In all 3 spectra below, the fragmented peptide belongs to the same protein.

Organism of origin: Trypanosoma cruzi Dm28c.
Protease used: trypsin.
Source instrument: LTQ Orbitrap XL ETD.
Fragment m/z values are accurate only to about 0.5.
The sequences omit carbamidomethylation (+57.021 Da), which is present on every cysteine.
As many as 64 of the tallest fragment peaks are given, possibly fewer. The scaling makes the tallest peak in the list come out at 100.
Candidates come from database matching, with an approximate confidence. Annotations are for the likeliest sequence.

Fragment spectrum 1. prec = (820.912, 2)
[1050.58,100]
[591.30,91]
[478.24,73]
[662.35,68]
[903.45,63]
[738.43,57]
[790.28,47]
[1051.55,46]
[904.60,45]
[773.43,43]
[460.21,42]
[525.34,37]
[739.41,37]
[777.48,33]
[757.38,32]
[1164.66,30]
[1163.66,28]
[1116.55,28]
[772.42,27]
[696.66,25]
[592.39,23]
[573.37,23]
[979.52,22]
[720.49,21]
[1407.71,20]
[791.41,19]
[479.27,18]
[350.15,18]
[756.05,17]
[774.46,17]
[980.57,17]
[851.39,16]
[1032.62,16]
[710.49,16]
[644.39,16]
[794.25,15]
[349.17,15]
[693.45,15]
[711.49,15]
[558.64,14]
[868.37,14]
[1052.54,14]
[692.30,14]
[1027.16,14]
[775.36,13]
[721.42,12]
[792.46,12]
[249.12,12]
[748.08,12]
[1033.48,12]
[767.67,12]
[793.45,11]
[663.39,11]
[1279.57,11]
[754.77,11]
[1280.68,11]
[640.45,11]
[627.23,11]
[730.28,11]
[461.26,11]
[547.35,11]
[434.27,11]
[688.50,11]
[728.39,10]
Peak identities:
525.34 → y4+
662.35 → y5+
790.28 → y6+
903.45 → y7+
1050.58 → y8+
1163.66 → y9+
249.12 → b2+
350.15 → b3+
478.24 → b4+
591.30 → b5+
738.43 → b6+
851.39 → b7+
979.52 → b8+
1116.55 → b9+
1279.57 → b10+
640.45 → b10++
1407.71 → b11+
748.08 → b12++
644.39 → y5-H2O+
772.42 → y6-H2O+
773.43 → y6-NH3+
460.21 → b4-H2O+
573.37 → b5-H2O+ or y9-H2O++
479.27 → b4+ M+1
592.39 → b5+ M+1
663.39 → y5+ M+1
774.46 → y6-NH3+ M+1
791.41 → y6+ M+1
904.60 → y7+ M+1
980.57 → b8+ M+1
1051.55 → y8+ M+1
1280.68 → b10+ M+1
Candidates, best first:
1. [Gln->pyro-Glu]-QHTQLFLQHYQSK - very strong

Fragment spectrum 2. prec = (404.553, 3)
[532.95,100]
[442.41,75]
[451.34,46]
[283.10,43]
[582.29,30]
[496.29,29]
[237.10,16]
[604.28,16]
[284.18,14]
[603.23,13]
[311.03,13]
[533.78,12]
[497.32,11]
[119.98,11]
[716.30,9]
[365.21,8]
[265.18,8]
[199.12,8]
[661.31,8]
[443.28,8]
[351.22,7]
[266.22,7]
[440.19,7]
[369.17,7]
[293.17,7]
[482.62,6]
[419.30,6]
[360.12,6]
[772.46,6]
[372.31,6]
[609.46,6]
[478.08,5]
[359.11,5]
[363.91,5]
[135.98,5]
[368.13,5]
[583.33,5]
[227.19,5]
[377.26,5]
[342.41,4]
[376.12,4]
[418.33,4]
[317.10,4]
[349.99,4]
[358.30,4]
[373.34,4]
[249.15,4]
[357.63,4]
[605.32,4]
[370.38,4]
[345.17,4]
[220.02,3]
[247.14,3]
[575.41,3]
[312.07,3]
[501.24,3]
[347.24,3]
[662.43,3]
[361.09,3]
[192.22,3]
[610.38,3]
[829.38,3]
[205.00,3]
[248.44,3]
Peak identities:
284.18 → y2+
496.29 → y4+
609.46 → y5+
772.46 → y6+
451.34 → y7++
532.95 → y8++
311.03 → b2+
440.19 → b3+
603.23 → b4+
716.30 → b5+
829.38 → b6+
365.21 → y3-H2O+
442.41 → y7-H2O++
283.10 → a2+
119.98 → F immonium
135.98 → Y immonium
497.32 → y4+ M+1
610.38 → y5+ M+1
Candidates, best first:
1. FYEYLLVHK - very strong

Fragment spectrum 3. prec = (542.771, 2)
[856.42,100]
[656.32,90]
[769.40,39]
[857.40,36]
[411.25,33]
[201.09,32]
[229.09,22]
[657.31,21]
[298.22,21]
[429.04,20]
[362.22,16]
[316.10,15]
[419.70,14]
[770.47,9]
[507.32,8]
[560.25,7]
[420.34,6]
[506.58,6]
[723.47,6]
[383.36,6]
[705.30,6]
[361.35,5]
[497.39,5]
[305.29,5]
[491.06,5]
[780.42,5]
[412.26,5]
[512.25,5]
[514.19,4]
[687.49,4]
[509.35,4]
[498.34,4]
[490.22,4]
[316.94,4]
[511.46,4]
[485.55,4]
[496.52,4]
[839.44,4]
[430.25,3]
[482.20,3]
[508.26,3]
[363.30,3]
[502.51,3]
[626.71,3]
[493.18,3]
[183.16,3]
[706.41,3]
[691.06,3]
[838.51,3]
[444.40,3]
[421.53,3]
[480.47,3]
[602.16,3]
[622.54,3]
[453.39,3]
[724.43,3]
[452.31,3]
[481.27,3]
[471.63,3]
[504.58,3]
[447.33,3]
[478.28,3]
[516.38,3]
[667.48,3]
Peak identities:
305.29 → y3+
362.22 → y4+
656.32 → y6+
769.40 → y7+
856.42 → y8+
229.09 → b2+
316.10 → b3+
560.25 → b5+
723.47 → b6+
780.42 → b7+
507.32 → y5-H2O+
838.51 → y8-H2O+
419.70 → y8-H2O++
298.22 → b3-H2O+
411.25 → b4-H2O+
705.30 → b6-H2O+
201.09 → a2+
429.04 → y8++ or b4+
363.30 → y4+ M+1
657.31 → y6+ M+1
706.41 → b6-H2O+ M+1
724.43 → b6+ M+1
770.47 → y7+ M+1
857.40 → y8+ M+1
Candidates, best first:
1. DLSIMYGSAK - very strong

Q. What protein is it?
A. ATPase alpha subunit (TCDM_07023, V5AVB0).

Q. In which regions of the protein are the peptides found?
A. FYEYLLVHK (492-500), DLSIMYGSAK (501-510), QHTQLFLQHYQSK (545-557).

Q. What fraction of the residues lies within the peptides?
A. Of 581 residues, they cover 32 (6%).